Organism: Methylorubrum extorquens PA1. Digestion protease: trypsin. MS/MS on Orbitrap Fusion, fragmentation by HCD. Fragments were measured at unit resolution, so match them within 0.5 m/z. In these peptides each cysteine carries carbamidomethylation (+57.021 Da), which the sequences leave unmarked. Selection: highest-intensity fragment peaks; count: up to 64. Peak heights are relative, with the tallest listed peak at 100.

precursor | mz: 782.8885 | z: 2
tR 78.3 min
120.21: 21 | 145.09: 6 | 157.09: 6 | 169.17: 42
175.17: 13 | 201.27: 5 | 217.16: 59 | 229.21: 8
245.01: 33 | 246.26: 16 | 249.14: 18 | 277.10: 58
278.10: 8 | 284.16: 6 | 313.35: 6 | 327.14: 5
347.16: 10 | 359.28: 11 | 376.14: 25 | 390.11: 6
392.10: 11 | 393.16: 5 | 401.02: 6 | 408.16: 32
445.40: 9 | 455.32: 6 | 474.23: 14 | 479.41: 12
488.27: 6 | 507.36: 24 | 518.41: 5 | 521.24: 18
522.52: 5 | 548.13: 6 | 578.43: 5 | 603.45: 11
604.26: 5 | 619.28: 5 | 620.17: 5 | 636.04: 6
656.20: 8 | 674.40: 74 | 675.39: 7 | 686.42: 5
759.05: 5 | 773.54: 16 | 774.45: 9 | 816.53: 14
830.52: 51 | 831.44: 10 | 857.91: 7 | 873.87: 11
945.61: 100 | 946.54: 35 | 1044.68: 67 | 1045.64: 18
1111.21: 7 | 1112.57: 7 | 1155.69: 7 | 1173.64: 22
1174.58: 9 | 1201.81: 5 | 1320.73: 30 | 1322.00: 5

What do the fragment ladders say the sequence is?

The precursor m/z of 782.8885 at charge 2+ translates to a neutral mass of 1563.762 Da.

y ladder, read from the C-terminal end, beginning with water plus a proton (19.018):
y1 175.17: +156.15 = R
y2 246.26: +71.09 = A
y3 359.28: +113.02 = L/I
y4 474.23: +114.95 = D
y5 603.45: +129.22 = E
y6 674.40: +70.95 = A
y7 773.54: +99.14 = V
y8 830.52: +56.98 = G
y9 945.61: +115.09 = D
y10 1044.68: +99.07 = V
y11 1173.64: +128.96 = E
y12 1320.73: +147.09 = F
From the last y ion up to MH+: 244.04 = possibly D + E, or F + P, or L/I + M, or M(+15.99) + P

b ladder (N-terminus first), start = proton (1.007):
b2 245.01: +244.00 = possibly D + E, or F + P, or L/I + M, or M(+15.99) + P
b4 521.24: +276.23 = possibly E + F, or E + M(+15.99), or L/I + Y

Reading, N- to C-terminus: <244.00>FEVDGVAEDLAR (unresolved stretches are given as masses). L is written for L/I.

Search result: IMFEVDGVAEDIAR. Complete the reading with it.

Gap 244.00 -> IM (244.125)
The peptide's calculated mass is 1563.760 Da.

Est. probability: 0.99
Marked peaks: 120.21 (F immonium) | 157.09 (y1-18) | 175.17 (y1) | 217.16 (a2) | 229.21 (y2-17) | 245.01 (b2) | 246.26 (y2) | 359.28 (y3) | 474.23 (y4) | 521.24 (b4) | 578.43 (y11-18^2) | 603.45 (y5) | 604.26 (y5 M+1) | 674.40 (y6) | 675.39 (y6 M+1) | 773.54 (y7) | 830.52 (y8) | 831.44 (y8 M+1) | 945.61 (y9) | 946.54 (y9 M+1) | 1044.68 (y10) | 1045.64 (y10 M+1) | 1155.69 (y11-18) | 1173.64 (y11) | 1174.58 (y11 M+1) | 1320.73 (y12)